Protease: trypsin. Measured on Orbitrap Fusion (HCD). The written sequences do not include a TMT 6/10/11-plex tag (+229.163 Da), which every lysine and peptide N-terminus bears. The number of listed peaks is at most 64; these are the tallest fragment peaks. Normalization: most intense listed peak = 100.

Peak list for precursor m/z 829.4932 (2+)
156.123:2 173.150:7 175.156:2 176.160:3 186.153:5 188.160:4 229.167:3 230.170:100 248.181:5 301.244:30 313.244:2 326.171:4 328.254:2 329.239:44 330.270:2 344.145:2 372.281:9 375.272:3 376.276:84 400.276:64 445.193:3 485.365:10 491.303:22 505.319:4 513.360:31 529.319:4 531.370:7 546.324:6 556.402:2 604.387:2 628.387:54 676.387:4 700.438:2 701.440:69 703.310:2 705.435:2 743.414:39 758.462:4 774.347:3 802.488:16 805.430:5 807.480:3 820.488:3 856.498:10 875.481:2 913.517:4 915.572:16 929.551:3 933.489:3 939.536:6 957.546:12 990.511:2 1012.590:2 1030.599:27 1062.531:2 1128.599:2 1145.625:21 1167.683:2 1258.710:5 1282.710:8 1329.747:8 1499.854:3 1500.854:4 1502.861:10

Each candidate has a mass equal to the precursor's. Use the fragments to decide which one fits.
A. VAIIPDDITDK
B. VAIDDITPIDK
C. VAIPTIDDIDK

Candidate B.

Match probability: 99%
Peak assignments: 230.170 (intact tag), 301.244 (a1), 326.171 (int PID), 329.239 (b1), 344.145 (int IDD), 372.281 (a2), 376.276 (y1), 400.276 (b2), 445.193 (int DDIT), 485.365 (a3), 491.303 (y2), 513.360 (b3), 604.387 (y3), 628.387 (b4), 701.440 (y4), 743.414 (b5), 802.488 (y5), 820.488 (precursor-H2O²⁺), 856.498 (b6), 915.572 (y6), 929.551 (a7), 939.536 (b7-H2O), 957.546 (b7), 1012.590 (y7-H2O), 1030.599 (y7), 1128.599 (y8-NH3), 1145.625 (y8), 1167.683 (b9), 1258.710 (y9), 1282.710 (b10), 1329.747 (y10)